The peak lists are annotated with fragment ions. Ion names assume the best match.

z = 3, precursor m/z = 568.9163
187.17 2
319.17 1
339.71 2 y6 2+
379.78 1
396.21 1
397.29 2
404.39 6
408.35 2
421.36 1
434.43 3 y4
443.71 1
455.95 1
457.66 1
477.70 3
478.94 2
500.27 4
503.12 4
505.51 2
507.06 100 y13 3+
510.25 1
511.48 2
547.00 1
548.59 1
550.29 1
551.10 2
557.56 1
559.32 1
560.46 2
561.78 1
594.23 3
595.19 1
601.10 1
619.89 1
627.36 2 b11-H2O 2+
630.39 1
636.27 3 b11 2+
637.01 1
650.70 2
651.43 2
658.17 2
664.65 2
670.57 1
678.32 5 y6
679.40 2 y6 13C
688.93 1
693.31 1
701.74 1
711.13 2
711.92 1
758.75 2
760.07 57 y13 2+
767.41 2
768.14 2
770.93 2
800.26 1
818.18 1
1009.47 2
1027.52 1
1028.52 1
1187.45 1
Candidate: DAPGC[Carbamidomethyl]HEFLLMDDGK
ID confidence: near certain
PTMs: carbamidomethylation on C5 | Error: -0.7 ppm | Intensity explained: 66% | Bond coverage: 3 of 14 | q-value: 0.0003 | Measured neutral mass: 1703.727 Da | Stretches of unproven order: D1-A2, P3-L9, L10-M11, D12-K15

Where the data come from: Phosphopeptide-enriched digests of Chlamydomonas cells analysed by LC-MS/MS on an LTQ Orbitrap. Experimental condition: organism: Chlamydomonas reinhardtii; material: cells; genotype: tar1-1 mutant; medium: photoautotrophic, nitrogen-deficient, air with 5% CO2. The proteins were cleaved with trypsin. Measurements were performed with LTQ Orbitrap as the instrument. Fragment m/z values are accurate only to about 0.5.